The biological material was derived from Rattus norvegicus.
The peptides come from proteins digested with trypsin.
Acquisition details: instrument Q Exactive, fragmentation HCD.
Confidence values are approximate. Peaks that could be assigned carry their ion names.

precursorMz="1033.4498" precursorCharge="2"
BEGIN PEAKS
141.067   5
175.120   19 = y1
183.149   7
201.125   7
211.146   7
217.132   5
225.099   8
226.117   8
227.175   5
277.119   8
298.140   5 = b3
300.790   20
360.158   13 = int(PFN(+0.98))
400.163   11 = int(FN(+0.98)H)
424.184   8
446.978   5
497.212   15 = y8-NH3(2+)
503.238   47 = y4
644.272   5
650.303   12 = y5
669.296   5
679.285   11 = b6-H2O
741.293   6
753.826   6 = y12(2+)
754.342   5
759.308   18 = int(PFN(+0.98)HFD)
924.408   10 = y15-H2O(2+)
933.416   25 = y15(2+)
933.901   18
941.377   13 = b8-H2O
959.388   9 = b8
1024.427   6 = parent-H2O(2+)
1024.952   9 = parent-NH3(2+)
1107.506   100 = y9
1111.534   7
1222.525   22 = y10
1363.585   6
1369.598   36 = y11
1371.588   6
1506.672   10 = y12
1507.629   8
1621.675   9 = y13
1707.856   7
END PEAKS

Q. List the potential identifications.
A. EAPFN(+0.98)HFDPSC(+57.02)LFPAC(+57.02)R, firm

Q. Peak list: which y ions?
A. y1, y4, y5, y9, y10, y11, y12, y13 and y15.

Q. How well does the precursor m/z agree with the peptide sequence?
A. We calculate m/z 1033.4484, so the error is +1.4 ppm.